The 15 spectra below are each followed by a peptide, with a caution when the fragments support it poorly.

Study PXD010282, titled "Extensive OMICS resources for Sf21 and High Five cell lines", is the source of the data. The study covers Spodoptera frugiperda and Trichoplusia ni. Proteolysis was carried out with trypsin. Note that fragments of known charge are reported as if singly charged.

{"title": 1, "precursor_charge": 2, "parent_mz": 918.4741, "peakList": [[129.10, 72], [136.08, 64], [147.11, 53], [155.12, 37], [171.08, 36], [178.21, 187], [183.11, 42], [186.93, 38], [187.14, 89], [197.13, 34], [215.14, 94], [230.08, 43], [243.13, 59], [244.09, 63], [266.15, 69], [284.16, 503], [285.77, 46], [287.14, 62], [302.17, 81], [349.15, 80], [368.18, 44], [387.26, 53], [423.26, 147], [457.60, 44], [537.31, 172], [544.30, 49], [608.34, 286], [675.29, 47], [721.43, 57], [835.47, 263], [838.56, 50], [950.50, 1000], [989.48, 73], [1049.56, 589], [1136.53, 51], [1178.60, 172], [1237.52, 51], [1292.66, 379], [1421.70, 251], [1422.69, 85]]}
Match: LSTLENEVN[+0.9840]NIANYIK
Certainty: probable
Modified residues: deamidation on N9; Monoisotopic mass: 1834.9313 Da; Error: +1.3 ppm; Observed mass: 1834.934 Da
Annotation: 147.11 is y1, 423.26 is y3, 537.31 is y4, 608.34 is y5, 721.43 is y6, 835.47 is y7, 950.50 is y8, 1049.56 is y9, 1178.60 is y10, 1292.66 is y11, 1421.70 is y12, 302.17 is b3, 544.30 is b5, 129.10 is y1-H2O, 183.11 is b2-H2O, 284.16 is b3-H2O, 187.14 is internal-TL-CO, 197.13 is internal-TL-H2O, 215.14 is internal-TL, 230.08 is internal-N[+0.9840]N, 243.13 is internal-LE, 244.09 is internal-EN, 349.15 is internal-ANY, 136.08 is imm. Y

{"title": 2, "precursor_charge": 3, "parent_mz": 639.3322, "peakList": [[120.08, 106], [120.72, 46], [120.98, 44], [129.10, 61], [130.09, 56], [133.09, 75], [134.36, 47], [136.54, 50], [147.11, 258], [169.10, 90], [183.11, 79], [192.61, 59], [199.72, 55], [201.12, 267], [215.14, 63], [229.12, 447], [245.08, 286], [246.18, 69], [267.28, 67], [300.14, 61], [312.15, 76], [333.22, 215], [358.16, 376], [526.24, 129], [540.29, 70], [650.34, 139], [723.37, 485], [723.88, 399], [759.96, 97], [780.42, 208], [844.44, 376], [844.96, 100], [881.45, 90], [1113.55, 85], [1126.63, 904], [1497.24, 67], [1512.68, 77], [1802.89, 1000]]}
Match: IDEIFGN[+0.9840]LRDYFVSVK
Certainty: probable
Modified residues: deamidation on N7; Monoisotopic mass: 1914.9727 Da; Error: +1.1 ppm; Observed mass: 1914.975 Da
Annotation: 147.11 is y1, 246.18 is y2, 333.22 is y3, 1126.63 is y9, 723.37 is y12(2+), 844.44 is y14(2+), 1802.89 is y15, 229.12 is b2, 358.16 is b3, 129.10 is y1-H2O, 130.09 is y1-NH3, 201.12 is a2, 245.08 is internal-DE, 120.08 is imm. F

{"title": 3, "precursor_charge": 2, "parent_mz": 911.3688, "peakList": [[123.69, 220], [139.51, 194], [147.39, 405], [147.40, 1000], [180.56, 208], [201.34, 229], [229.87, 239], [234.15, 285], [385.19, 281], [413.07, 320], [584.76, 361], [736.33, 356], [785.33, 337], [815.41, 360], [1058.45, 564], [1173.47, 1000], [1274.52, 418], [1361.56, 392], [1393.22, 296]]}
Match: GSQGMSTN[+0.9840]ATDQYDMSK
Certainty: probable
Modified residues: deamidation on N8; Monoisotopic mass: 1820.7193 Da; Error: +2.1 ppm; Observed mass: 1820.723 Da
Annotation: 234.15 is y2, 1058.45 is y9, 1173.47 is y10, 1274.52 is y11, 1361.56 is y12

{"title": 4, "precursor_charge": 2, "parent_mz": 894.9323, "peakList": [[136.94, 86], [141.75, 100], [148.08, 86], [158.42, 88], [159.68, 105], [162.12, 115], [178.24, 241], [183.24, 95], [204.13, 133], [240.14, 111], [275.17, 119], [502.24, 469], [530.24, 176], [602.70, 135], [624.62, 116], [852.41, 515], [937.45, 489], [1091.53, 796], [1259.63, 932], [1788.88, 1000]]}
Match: AGYTHPAPAAPTEYSAGK
Certainty: probable
Modified residues: none; Monoisotopic mass: 1787.8479 Da; Error: +1.2 ppm; Observed mass: 1787.850 Da; Peptide ends: one end was not made by the enzyme
Annotation: 204.13 is y2, 275.17 is y3, 852.41 is y8, 1091.53 is y11, 1259.63 is y13, 530.24 is b5, 937.45 is b10, 502.24 is a5, 240.14 is internal-APA

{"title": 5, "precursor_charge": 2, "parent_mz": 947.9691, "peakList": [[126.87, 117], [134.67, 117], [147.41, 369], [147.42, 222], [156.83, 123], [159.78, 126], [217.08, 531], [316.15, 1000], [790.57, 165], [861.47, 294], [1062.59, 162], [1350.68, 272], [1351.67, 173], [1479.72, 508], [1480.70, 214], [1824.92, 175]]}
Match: TDVVESSDSIKETNELK picked at isotope +1
Certainty: probable
Modified residues: none; Monoisotopic mass: 1892.9215 Da; Observed mass: 1893.924 Da (M+1 peak)
Annotation: 861.47 is y7, 1350.68 is y12, 1479.72 is y13, 217.08 is b2, 316.15 is b3

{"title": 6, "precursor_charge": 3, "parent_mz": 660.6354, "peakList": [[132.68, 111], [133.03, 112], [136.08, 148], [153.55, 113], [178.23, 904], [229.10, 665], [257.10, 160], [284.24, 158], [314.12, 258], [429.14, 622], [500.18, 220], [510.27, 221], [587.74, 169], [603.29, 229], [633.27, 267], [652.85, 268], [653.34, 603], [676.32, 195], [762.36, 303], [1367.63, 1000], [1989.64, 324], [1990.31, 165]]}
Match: C[+39.9949]IGDALYSQNLHDFTSR
Certainty: possible
Observed mass: 1978.884 Da
Annotation: 510.27 is y4, 762.36 is y6, 1367.63 is y11, 257.10 is b2, 314.12 is b3, 429.14 is b4, 500.18 is b5, 229.10 is a2, 136.08 is imm. Y

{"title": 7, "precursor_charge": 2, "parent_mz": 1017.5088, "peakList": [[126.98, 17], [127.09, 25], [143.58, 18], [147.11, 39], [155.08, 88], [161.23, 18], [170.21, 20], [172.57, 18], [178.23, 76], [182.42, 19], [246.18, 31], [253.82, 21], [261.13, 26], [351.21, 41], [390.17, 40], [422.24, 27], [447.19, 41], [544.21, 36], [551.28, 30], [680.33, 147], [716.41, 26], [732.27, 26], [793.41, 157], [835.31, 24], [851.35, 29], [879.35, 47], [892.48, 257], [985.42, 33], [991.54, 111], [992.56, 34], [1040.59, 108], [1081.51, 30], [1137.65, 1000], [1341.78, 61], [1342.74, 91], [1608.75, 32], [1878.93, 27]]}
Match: GPYENMGFPPGVAEELVVK picked at isotope +1
Certainty: probable
Modified residues: none; Monoisotopic mass: 2031.9976 Da; Observed mass: 2033.003 Da (M+1 peak)
Annotation: 147.11 is y1, 246.18 is y2, 716.41 is y6, 1040.59 is y10, 1137.65 is y11, 1878.93 is y17, 155.08 is b2, 447.19 is b4, 544.21 is b5-NH3, 732.27 is b7-NH3, 879.35 is b8-NH3, 127.09 is a2, 351.21 is internal-PPGV, 390.17 is internal-PYE, 422.24 is internal-PPGVA, 551.28 is internal-PPGVAE

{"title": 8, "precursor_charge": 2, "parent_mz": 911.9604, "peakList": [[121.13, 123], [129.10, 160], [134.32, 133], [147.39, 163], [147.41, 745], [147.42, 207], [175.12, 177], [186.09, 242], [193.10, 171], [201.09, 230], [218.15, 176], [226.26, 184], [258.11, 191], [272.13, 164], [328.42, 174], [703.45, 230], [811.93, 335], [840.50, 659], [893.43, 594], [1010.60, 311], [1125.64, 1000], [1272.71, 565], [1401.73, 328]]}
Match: AEGYEFDVAHTSVLKR picked at isotope +1
Certainty: confident
Modified residues: none; Monoisotopic mass: 1820.9057 Da; Observed mass: 1821.906 Da (M+1 peak)
Annotation: 175.12 is y1, 703.45 is y6, 840.50 is y7, 1010.60 is y9, 1125.64 is y10, 1272.71 is y11, 1401.73 is y12, 201.09 is b2, 258.11 is b3

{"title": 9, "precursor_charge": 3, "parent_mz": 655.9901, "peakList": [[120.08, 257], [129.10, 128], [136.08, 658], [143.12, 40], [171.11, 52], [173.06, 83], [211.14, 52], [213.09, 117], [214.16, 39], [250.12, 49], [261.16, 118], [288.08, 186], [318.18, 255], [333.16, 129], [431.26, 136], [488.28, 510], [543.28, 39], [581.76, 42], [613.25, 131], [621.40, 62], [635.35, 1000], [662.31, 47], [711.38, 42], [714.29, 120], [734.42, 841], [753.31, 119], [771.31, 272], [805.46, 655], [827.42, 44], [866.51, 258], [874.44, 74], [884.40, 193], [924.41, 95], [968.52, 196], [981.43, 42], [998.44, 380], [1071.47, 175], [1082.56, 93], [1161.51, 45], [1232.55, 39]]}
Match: N[+0.9840]GDPDLTGLNYAVFGLGNK
Certainty: confident
Modified residues: deamidation on N1; Monoisotopic mass: 1964.9480 Da; Error: +0.3 ppm; Observed mass: 1964.948 Da
Annotation: 261.16 is y2, 318.18 is y3, 431.26 is y4, 488.28 is y5, 635.35 is y6, 734.42 is y7, 805.46 is y8, 968.52 is y9, 1082.56 is y10, 173.06 is b2, 288.08 is b3, 613.25 is b6, 714.29 is b7, 771.31 is b8, 884.40 is b9, 998.44 is b10, 1161.51 is b11, 1232.55 is b12, 129.10 is y1-H2O, 753.31 is b8-H2O, 981.43 is b10-NH3, 143.12 is internal-GL-CO, 171.11 is internal-GL, 213.09 is internal-DP, 120.08 is imm. F, 136.08 is imm. Y

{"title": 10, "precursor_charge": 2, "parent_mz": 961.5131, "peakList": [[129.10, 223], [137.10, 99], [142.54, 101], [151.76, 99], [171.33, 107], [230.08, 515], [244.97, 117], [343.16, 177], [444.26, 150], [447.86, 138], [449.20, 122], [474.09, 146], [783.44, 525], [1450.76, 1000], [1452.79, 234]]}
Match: NDIKPTQNNIPEIPTAR picked at isotope +1
Certainty: probable
Modified residues: none; Monoisotopic mass: 1920.0065 Da; Observed mass: 1921.012 Da (M+1 peak)
Annotation: 444.26 is y4, 783.44 is y7, 1450.76 is y13, 230.08 is b2, 343.16 is b3

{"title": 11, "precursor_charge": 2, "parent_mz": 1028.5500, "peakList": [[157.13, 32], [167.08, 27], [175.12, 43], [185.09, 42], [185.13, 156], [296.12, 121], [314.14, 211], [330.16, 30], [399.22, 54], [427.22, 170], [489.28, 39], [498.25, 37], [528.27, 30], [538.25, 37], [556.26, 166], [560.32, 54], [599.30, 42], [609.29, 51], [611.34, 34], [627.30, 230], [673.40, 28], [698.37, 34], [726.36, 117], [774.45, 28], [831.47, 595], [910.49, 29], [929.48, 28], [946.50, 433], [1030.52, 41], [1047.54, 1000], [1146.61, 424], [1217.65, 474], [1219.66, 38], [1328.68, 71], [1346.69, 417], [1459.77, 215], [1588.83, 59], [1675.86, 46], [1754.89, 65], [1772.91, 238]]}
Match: LAVPSELEAVTN[+0.9840]GTLANTVR
Certainty: confident
Modified residues: deamidation on N12; Monoisotopic mass: 2055.0848 Da; Error: +0.3 ppm; Observed mass: 2055.085 Da
Annotation: 175.12 is y1, 489.28 is y4, 560.32 is y5, 673.40 is y6, 774.45 is y7, 831.47 is y8, 946.50 is y9, 1047.54 is y10, 1146.61 is y11, 1217.65 is y12, 1346.69 is y13, 1459.77 is y14, 1588.83 is y15, 1675.86 is y16, 1772.91 is y17, 185.13 is b2, 910.49 is b9, 929.48 is y9-NH3, 1030.52 is y10-NH3, 1328.68 is y13-H2O, 1754.89 is y17-H2O, 157.13 is a2, 167.08 is internal-PS-H2O, 185.09 is internal-PS, 296.12 is internal-PSE-H2O, 314.14 is internal-PSE, 330.16 is internal-SEL, 427.22 is internal-PSEL, 556.26 is internal-PSELE, 627.30 is internal-PSELEA

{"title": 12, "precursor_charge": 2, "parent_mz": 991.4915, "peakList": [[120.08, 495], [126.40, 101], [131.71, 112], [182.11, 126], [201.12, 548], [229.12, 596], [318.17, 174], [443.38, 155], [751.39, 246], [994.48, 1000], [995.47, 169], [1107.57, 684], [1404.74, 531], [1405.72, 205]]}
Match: DLFSDPSLLN[+0.9840]QFTQEVK
Certainty: likely
Other contenders: DLFSDPSLLNQ[+0.9840]FTQEVK (unlikely)
Same sequence; the site is what is uncertain.
Observed mass: 1980.968 Da
Annotation (best match): 751.39 is y6, 994.48 is y8, 1107.57 is y9, 1404.74 is y12, 229.12 is b2, 201.12 is a2, 120.08 is imm. F

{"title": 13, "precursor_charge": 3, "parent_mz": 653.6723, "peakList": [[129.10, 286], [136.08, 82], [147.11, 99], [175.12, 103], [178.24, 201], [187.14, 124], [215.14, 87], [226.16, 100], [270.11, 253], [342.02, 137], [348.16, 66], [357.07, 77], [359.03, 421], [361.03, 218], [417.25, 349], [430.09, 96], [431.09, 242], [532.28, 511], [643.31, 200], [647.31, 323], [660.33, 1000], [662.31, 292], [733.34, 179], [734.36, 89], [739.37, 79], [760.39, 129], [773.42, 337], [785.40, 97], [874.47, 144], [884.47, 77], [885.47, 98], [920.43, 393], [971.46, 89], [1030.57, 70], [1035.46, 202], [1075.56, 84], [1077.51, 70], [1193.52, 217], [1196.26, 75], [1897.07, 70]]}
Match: ITEKPESVSNTLQN[+0.9840]LER
Certainty: confident
Modified residues: deamidation on N14; Monoisotopic mass: 1957.9956 Da; Error: -0.3 ppm; Observed mass: 1957.995 Da
Annotation: 175.12 is y1, 417.25 is y3, 532.28 is y4, 660.33 is y5, 773.42 is y6, 874.47 is y7, 215.14 is b2, 785.40 is b7, 884.47 is b8, 643.31 is y5-NH3, 187.14 is a2, 226.16 is internal-KP

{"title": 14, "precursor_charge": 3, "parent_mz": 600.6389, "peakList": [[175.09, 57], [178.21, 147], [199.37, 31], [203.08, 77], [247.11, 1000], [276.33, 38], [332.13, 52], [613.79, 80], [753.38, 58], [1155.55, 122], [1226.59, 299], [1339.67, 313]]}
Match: MAEAALDRPAEALLTPM
Certainty: probable
Modified residues: none; Monoisotopic mass: 1798.8957 Da; Error: -0.5 ppm; Observed mass: 1798.895 Da; Peptide ends: one end was not made by the enzyme
Annotation: 247.11 is y2, 203.08 is b2, 332.13 is b3, 1155.55 is b11, 1226.59 is b12, 613.79 is b12(2+), 1339.67 is b13, 175.09 is a2

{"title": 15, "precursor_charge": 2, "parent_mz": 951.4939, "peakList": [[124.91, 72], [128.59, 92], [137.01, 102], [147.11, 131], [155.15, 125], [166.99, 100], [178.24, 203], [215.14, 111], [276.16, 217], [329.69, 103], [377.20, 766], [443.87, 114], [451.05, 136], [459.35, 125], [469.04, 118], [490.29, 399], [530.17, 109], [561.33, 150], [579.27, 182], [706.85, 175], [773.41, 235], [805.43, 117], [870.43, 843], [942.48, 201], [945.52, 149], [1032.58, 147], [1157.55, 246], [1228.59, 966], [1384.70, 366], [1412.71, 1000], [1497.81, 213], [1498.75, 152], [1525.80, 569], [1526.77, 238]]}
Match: ELNIERN[+0.9840]SAEALAITEK
Certainty: probable
Modified residues: deamidation on N7; Monoisotopic mass: 1900.9742 Da; Error: -0.5 ppm; Observed mass: 1900.973 Da
Annotation: 147.11 is y1, 276.16 is y2, 377.20 is y3, 490.29 is y4, 561.33 is y5, 945.52 is y9, 773.41 is y14(2+), 870.43 is b7, 1157.55 is b10, 579.27 is b10(2+), 1228.59 is b11, 1412.71 is b13, 706.85 is b13(2+), 1525.80 is b14, 215.14 is a2, 1384.70 is a13, 942.48 is precursor-H2O(2+)